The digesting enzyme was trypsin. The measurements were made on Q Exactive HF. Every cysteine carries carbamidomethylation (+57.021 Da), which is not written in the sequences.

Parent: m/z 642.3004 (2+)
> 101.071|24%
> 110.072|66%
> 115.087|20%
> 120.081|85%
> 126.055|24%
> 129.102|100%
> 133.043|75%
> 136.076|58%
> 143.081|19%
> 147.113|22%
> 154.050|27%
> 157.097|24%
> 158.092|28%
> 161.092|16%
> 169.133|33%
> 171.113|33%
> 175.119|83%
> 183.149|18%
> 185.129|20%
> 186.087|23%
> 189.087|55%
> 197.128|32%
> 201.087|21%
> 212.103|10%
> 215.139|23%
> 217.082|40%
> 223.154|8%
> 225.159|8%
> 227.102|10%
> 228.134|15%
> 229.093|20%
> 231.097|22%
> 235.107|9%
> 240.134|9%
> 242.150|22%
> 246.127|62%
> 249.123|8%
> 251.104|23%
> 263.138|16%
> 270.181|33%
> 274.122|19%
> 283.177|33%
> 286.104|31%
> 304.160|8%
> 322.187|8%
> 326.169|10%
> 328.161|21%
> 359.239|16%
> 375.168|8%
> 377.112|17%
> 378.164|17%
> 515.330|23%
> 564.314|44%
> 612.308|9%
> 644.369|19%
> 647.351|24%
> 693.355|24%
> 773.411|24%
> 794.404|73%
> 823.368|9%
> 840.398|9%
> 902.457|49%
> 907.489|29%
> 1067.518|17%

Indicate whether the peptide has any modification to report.
The answer is no.

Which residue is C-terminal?
It is arginine (R).

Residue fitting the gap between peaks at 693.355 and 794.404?
The gap amounts to 101.049; the matching residue is threonine (T) at residue mass 101.048.

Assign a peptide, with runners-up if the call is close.
SECLTEFIER, 99%

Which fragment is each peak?
m/z 120.081: immonium F
m/z 133.043: immonium C(cam)
m/z 158.092: y1-NH3
m/z 175.119: y1
m/z 189.087: a2
m/z 217.082: b2
m/z 304.160: y2
m/z 375.168: internal-CLT
m/z 377.112: b3
m/z 378.164: internal-TEF
m/z 564.314: y4
m/z 693.355: y5
m/z 794.404: y6
m/z 907.489: y7
m/z 1067.518: y8

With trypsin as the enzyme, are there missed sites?
Zero missed sites.

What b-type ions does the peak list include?
b2 and b3.

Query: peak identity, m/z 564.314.
The ion y4 gives the peak at m/z 564.314; it corresponds to the last 4 residues (FIER), charge 1+.

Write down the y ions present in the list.
y1, y2, y4, y5, y6, y7 and y8.